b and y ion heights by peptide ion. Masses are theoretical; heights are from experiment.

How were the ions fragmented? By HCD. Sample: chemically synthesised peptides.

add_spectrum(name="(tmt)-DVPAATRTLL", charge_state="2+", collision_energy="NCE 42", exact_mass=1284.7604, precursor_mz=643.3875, msms=[(132.102, 2, "y1"), (245.186, 4, "y2"), (345.197, 100, "b1"), (444.266, 38, "b2"), (470.774, 12, "b7 2+"), (502.335, 3, "y4"), (521.298, 3, "b8 2+"), (541.318, 4, "b3"), (577.840, 3, "b9 2+"), (603.382, 2, "y5"), (612.355, 22, "b4"), (674.420, 3, "y6"), (683.393, 18, "b5"), (745.457, 3, "y7"), (784.440, 6, "b6"), (842.509, 23, "y8"), (941.578, 26, "y9")])

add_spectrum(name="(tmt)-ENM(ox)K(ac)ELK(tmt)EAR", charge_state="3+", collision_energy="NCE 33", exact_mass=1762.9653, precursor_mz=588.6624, msms=[(175.119, 29, "y1"), (246.156, 100, "y2"), (359.213, 10, "b1"), (366.732, 2, "y4 2+"), (375.199, 3, "y3"), (395.702, 6, "b4 2+"), (423.274, 23, "y5 2+"), (460.223, 6, "b5 2+"), (473.256, 5, "b2"), (487.795, 3, "y6 2+"), (572.848, 9, "y7 2+"), (620.291, 2, "b3"), (646.366, 2, "y8 2+"), (695.394, 6, "b7 2+"), (703.387, 5, "y9 2+"), (759.916, 40, "b8 2+"), (795.434, 12, "b9 2+"), (919.439, 6, "b5")])

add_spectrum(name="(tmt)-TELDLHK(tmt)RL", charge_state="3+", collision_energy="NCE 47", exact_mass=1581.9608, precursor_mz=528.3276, msms=[(288.203, 7, "y2"), (331.218, 17, "b1"), (391.764, 45, "y4 2+"), (448.306, 28, "y5 2+"), (460.260, 45, "b2"), (505.819, 4, "y6 2+"), (562.361, 3, "y7 2+"), (573.345, 15, "b3"), (626.882, 2, "y8 2+"), (645.461, 1, "y3"), (688.371, 100, "b4"), (782.520, 3, "y4"), (801.456, 14, "b5"), (895.604, 1, "y5"), (938.514, 4, "b6"), (1010.631, 3, "y6")])

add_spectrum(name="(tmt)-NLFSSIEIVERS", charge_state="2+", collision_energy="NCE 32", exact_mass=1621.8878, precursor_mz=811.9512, msms=[(262.151, 33, "y2"), (344.213, 50, "b1"), (457.297, 50, "b2"), (603.346, 33, "y5"), (604.366, 33, "b3"), (759.430, 67, "b11 2+"), (778.430, 33, "b5"), (891.514, 17, "b6"), (932.505, 17, "y8"), (1019.537, 50, "y9"), (1020.556, 100, "b7"), (1133.640, 33, "b8"), (1166.605, 67, "y10"), (1279.689, 33, "y11"), (1361.751, 17, "b10")])